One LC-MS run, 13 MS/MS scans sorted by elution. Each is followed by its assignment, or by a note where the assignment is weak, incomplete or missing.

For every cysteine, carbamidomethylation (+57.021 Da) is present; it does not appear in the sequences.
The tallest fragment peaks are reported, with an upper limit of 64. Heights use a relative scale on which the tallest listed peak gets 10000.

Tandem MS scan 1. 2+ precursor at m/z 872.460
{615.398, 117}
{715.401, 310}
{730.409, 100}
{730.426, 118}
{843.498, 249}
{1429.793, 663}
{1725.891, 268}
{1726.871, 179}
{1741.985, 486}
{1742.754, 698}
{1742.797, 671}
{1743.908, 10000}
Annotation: 615.398 = y5+, 730.426 = y6+, 843.498 = y7+, 1429.793 = y12+, 715.401 = y12++, 1743.908 = precursor+
Best candidate: GAADGTNWKIDNKVVR, 0.90
Matched intensity: 83%
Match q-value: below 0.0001

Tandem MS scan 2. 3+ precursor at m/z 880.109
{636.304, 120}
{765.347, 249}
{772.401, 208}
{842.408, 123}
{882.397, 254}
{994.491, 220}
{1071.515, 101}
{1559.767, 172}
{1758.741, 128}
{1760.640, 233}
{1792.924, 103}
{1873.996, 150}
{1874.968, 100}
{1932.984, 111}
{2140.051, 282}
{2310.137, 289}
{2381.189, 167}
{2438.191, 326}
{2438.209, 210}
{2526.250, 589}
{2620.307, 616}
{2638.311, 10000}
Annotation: 636.304 = y5+, 765.347 = y6+, 994.491 = y8+, 1559.767 = y13+, 2140.051 = y18+, 2310.137 = y20+, 2381.189 = y21+, 2438.209 = y22+, 842.408 = y23+++, 1873.996 = b18+, 2638.311 = precursor+
Best candidate: ISGAGIQESHVHDVTITKESPNYR, 0.90
Matched intensity: 81%
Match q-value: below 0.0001

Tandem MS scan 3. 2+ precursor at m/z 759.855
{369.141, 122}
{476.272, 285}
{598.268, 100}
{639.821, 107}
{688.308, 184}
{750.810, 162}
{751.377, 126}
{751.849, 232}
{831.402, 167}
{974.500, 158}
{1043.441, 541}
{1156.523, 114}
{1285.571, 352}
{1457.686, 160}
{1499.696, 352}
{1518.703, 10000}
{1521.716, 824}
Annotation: 476.272 = y4+, 831.402 = y7+, 639.821 = y10++, 369.141 = b3+, 688.308 = b5+, 1043.441 = b8+, 1156.523 = b9+, 1285.571 = b10+, 1518.703 = precursor+
Best candidate: (-17.03)-QEQYRPEEIESK, 0.90
Matched intensity: 85%
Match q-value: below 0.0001

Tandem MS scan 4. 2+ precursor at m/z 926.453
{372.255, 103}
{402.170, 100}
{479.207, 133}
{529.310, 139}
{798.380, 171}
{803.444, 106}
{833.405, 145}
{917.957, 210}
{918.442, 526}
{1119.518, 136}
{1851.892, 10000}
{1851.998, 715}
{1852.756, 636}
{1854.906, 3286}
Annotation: 529.310 = y4+, 1119.518 = y9+, 798.380 = y13++, 917.957 = precursor-NH3++
Best candidate: AGKLFTDMCEGLPEKR, 0.60

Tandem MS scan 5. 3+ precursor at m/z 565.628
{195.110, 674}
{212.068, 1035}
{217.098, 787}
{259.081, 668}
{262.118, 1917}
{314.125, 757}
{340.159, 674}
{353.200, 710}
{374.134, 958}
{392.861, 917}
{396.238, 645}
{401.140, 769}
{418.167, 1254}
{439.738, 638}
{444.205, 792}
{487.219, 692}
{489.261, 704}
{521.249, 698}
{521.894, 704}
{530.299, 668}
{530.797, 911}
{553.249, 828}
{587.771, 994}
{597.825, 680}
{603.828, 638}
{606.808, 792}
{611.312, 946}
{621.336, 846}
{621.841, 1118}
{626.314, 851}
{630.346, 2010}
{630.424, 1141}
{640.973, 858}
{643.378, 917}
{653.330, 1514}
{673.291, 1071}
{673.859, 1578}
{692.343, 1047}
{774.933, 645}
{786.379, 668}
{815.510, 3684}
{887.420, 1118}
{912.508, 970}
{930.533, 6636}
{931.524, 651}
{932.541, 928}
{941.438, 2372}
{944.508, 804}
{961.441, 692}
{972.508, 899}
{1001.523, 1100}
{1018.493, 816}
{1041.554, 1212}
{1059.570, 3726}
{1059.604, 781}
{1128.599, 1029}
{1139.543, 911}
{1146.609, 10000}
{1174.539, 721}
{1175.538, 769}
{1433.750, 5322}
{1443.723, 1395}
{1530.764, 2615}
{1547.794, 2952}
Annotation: 630.424 = y5+, 815.510 = y7+, 930.533 = y8+, 1059.570 = y9+, 530.299 = y9++, 1146.609 = y10+, 630.346 = y11++, 673.859 = y12++, 1433.750 = y13+, 1547.794 = y14+, 262.118 = b2+, 912.508 = y8-H2O+, 1041.554 = y9-H2O+, 1128.599 = y10-H2O+, 621.336 = y11-H2O++, 621.841 = y11-NH3++, 418.167 = b4-H2O+, 1530.764 = b14-H2O+
Best candidate: FNSSLSEDGQRLTLK, 0.99
Matched intensity: 55%
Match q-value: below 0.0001

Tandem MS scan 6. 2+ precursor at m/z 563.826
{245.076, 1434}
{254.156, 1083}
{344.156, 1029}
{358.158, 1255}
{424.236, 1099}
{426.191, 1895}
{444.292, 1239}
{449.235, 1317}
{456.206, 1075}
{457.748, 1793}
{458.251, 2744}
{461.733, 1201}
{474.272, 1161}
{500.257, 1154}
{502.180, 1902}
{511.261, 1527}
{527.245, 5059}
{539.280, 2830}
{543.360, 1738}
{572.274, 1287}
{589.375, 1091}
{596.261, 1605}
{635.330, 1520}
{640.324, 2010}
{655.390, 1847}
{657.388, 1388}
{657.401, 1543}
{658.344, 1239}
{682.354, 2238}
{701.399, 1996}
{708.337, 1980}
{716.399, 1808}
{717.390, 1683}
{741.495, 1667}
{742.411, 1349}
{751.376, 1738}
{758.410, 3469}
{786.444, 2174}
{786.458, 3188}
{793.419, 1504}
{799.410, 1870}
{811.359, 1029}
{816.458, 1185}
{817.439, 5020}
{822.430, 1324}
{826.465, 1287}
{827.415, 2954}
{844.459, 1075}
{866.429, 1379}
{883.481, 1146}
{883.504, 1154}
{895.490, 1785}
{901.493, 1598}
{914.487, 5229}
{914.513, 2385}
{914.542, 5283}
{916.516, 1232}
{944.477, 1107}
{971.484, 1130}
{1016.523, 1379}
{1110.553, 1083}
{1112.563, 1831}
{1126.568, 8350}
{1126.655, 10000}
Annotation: 657.388 = y6+, 914.487 = y8+, 457.748 = y8++, 883.481 = b8+, 449.235 = y8-NH3++
Best candidate: LVQEGKEVPK, 0.90
Matched intensity: 8%
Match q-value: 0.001

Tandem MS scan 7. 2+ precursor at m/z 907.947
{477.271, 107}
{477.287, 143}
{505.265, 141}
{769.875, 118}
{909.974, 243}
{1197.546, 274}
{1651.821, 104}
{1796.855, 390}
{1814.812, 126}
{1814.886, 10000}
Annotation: 1197.546 = y10+, 769.875 = y13++, 1651.821 = y14+, 505.265 = b4+, 477.271 = a4+, 1814.886 = precursor+
Best candidate: YLDLISNDESRNTFK, 0.90
Matched intensity: 92%
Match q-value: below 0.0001

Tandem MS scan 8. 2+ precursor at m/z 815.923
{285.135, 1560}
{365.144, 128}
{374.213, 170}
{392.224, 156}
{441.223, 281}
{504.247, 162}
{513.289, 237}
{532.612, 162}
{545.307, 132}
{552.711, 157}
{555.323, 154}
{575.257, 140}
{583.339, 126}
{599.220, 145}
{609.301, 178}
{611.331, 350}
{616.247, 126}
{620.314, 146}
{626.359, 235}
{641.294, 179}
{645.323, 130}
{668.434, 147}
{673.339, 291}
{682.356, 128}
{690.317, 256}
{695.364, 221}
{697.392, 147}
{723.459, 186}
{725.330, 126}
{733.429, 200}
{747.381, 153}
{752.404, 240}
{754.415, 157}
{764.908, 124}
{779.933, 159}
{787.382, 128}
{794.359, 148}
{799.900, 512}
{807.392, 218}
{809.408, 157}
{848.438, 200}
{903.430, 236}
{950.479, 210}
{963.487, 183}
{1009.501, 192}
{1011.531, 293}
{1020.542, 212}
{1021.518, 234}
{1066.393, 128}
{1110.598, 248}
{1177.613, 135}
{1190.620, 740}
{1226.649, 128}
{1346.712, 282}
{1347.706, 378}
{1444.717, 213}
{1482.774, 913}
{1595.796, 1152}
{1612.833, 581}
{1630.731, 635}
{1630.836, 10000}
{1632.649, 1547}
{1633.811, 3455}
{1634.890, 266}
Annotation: 620.314 = y6+, 848.438 = y8+, 1190.620 = y12+, 1346.712 = y14+, 285.135 = b2+, 441.223 = b4+, 611.331 = b6+, 682.356 = b7+, 1011.531 = b10+, 1110.598 = b11+, 583.339 = a6+, 1630.836 = precursor+, 1347.706 = y14+ iso1
Best candidate: FHGVGLATDIVESSAK, 0.90
Matched intensity: 47%
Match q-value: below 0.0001

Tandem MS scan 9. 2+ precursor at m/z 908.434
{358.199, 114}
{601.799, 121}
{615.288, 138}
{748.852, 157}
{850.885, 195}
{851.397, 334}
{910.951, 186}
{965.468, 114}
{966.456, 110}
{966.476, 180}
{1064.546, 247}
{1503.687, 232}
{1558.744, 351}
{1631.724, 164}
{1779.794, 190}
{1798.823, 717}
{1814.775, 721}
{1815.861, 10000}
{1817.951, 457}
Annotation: 965.468 = y9+, 1064.546 = y10+, 1558.744 = y14+, 615.288 = b5+, 851.397 = b7+, 1815.861 = precursor+
Best candidate: AWVEEHVGFVDSAVDR, 0.90
Matched intensity: 76%
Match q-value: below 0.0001

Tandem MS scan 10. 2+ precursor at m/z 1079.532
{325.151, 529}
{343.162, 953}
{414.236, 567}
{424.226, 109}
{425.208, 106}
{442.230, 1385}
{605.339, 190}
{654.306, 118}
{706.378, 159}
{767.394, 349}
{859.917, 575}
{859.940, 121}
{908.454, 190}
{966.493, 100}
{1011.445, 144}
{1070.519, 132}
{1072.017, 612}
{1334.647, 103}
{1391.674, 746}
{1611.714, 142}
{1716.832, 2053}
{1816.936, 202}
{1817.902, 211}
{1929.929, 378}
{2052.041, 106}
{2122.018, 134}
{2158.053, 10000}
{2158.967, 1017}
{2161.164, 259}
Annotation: 605.339 = y5+, 706.378 = y6+, 1334.647 = y12+, 1391.674 = y13+, 1716.832 = y16+, 908.454 = y17++, 1929.929 = y18+, 343.162 = b3+, 442.230 = b4+, 654.306 = b6+, 767.394 = b7+, 325.151 = b3-H2O+, 424.226 = b4-H2O+, 425.208 = b4-NH3+, 414.236 = a4+, 1070.519 = precursor-H2O++, 2158.053 = precursor+
Best candidate: EVNVPDIGGDEVEVTEVMVK, 0.90
Matched intensity: 83%
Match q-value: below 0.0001

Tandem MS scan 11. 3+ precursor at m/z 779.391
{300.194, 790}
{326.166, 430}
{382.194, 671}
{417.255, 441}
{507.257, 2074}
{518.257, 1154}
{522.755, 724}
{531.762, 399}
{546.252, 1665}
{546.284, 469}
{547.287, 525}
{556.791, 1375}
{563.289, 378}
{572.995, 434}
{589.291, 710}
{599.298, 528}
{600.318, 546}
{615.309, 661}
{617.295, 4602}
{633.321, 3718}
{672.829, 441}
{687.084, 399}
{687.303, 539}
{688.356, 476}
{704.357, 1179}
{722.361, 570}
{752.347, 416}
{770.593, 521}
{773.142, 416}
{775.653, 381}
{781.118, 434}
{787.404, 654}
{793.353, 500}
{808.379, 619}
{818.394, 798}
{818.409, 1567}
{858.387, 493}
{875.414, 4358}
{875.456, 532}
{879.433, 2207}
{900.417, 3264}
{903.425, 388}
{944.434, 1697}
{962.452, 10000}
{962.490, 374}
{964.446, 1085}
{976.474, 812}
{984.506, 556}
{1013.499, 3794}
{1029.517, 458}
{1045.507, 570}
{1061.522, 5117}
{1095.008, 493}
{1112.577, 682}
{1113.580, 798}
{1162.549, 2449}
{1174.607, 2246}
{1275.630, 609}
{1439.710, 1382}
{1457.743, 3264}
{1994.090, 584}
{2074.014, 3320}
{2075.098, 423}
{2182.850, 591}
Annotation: 546.284 = y4+, 633.321 = y5+, 704.357 = y6+, 818.394 = y7+, 875.414 = y8+, 962.452 = y9+, 1061.522 = y10+, 1174.607 = y11+, 1457.743 = y13+, 2074.014 = y19+, 808.379 = b7+, 879.433 = b8+, 976.474 = b9+, 1162.549 = b10+, 1275.630 = b11+, 615.309 = y5-H2O+, 858.387 = y8-NH3+, 944.434 = y9-H2O+, 522.755 = y10-NH3++, 1439.710 = y13-H2O+, 546.252 = internal PVEGY, 617.295 = internal PVEGYA
Best candidate: YVPVEGYAPWLVSGNASELER, 0.99
Matched intensity: 62%
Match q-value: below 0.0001

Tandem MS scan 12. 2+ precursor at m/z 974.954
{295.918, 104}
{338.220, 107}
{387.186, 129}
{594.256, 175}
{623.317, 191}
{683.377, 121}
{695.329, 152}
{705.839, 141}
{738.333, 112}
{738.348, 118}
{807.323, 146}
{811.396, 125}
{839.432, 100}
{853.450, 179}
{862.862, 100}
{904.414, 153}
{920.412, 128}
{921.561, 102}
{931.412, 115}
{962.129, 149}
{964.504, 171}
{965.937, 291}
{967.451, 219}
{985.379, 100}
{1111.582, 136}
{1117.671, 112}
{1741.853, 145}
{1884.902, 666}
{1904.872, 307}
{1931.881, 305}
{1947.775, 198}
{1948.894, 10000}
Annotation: 623.317 = y5+, 738.348 = y6+, 964.504 = y8+, 1111.582 = y9+, 594.256 = b5+, 985.379 = b8+, 965.937 = precursor-H2O++, 1948.894 = precursor+
Best candidate: TPFM(+15.99)TEDFLLDTEFAR, 0.90
Matched intensity: 73%
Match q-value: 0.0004

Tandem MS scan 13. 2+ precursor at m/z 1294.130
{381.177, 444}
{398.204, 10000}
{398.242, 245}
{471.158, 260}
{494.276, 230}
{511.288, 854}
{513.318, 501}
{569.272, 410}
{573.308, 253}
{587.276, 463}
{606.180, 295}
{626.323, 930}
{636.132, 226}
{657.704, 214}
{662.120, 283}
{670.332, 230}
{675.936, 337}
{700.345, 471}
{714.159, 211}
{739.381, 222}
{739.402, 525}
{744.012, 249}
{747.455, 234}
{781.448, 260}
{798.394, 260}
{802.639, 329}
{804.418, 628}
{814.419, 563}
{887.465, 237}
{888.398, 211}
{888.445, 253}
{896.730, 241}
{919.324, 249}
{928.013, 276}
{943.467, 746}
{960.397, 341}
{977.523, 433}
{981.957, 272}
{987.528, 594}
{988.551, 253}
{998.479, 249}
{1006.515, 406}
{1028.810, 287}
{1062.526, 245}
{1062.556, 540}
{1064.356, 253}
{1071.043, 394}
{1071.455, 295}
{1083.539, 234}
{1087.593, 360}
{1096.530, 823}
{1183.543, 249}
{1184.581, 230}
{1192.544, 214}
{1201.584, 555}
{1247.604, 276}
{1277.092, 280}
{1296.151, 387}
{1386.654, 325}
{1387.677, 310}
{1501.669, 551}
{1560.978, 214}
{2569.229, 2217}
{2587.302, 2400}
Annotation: 398.204 = y4+, 511.288 = y5+, 626.323 = y6+, 739.402 = y7+, 987.528 = y9+, 587.276 = b5+, 814.419 = b7+, 943.467 = b8+, 1386.654 = b12+, 1501.669 = b13+, 381.177 = y4-NH3+, 1184.581 = y11-NH3+, 569.272 = b5-H2O+
Best candidate: ALSEWLNENTDLDVTFIDIPNPA, 0.90
Matched intensity: 46%
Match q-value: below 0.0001

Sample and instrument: Organisms in this study: Saccharomyces cerevisiae and Escherichia coli str. K-12 substr. W3110. Experimental condition: extract: newly synthesised protein eluate (amino acid-blocked streptavidin beads). Proteolysis: trypsin. Spectrometer: Bruker Daltonics timsTOF series.